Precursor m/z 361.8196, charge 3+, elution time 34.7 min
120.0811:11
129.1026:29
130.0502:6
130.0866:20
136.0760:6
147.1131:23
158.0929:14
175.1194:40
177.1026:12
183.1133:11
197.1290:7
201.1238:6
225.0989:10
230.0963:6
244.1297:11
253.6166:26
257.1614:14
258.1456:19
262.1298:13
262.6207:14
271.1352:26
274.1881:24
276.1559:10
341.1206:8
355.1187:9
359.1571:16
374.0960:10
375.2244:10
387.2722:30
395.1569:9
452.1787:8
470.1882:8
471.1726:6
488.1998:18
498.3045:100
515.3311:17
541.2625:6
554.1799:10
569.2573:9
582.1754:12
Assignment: QHEFEVEK plus a calcium ion in place of two protons (+37.947 Da), site not determined
Certainty: low
Not ruled out: none in contention
Observed mass: 1082.437 Da
Peaks accounted for:
| m/z | ion |
|---|---|
| 120.0811 | imm F |
| 129.1026 | y(1)-18 |
| 130.0866 | y(1)-17 |
| 147.1131 | y(1) |
| 258.1456 | y(2)-18 |
| 276.1559 | y(2) |
| 355.1187 | b(5)^2+ |
| 375.2244 | y(3) |

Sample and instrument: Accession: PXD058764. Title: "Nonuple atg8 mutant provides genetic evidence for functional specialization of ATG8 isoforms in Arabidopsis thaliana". The sample analysed here came from Arabidopsis thaliana. Sample conditions: strain: Col-0; material: seedlings, 7-day-old; extract: streptavidin pull-down of biotinylated proteins, on-bead trypsin digest. Peptides were produced with trypsin as the protease. The measurements used Orbitrap Exploris 480 as the mass spectrometer and HCD for fragmentation.